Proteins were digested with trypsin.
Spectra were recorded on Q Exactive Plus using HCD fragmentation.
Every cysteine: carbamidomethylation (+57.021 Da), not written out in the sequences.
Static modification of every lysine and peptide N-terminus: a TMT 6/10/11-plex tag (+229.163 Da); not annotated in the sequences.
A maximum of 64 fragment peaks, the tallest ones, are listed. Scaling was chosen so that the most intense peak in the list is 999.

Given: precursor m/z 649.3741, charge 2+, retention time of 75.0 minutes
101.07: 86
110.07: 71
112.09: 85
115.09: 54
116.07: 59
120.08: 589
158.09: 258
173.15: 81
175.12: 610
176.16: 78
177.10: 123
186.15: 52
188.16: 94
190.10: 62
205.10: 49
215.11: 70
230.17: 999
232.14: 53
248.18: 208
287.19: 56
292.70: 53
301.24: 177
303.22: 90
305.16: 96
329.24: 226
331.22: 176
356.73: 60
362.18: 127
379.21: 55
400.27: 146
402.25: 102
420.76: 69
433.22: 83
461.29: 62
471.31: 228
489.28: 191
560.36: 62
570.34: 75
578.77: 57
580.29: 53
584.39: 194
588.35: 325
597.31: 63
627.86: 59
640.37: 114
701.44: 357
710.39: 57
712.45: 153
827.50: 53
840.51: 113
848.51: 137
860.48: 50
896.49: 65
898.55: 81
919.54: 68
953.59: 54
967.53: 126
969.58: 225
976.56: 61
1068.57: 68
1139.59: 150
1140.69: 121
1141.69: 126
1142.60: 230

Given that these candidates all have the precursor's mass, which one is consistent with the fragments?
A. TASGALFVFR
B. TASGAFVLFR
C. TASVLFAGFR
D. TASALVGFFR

Candidate C: TASVLFAGFR. b and y ions with a match: 7 for A, 7 for B, 14 for C and 7 for D.

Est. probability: 0.99
Annotated peaks:
tag ion	230.17
y1	175.12
immonium F	120.08
b5	701.44
b4	588.35
y1-NH3	158.09
b3	489.28
b1	331.22
b6	848.51
y3-NH3	362.18
y9	967.53
internal-GF-CO	177.10
precursor-H2O²⁺	640.37
b2	402.25
y2-NH3	305.16
a1	303.22
immonium R-NH3	112.09
y4-NH3	433.22
b4-H2O	570.34
b7	919.54
y8	896.49
y5	597.31
a4	560.36
a3	461.29
b8	976.56
y6	710.39
y3	379.21
y5-NH3	580.29
internal-GF	205.10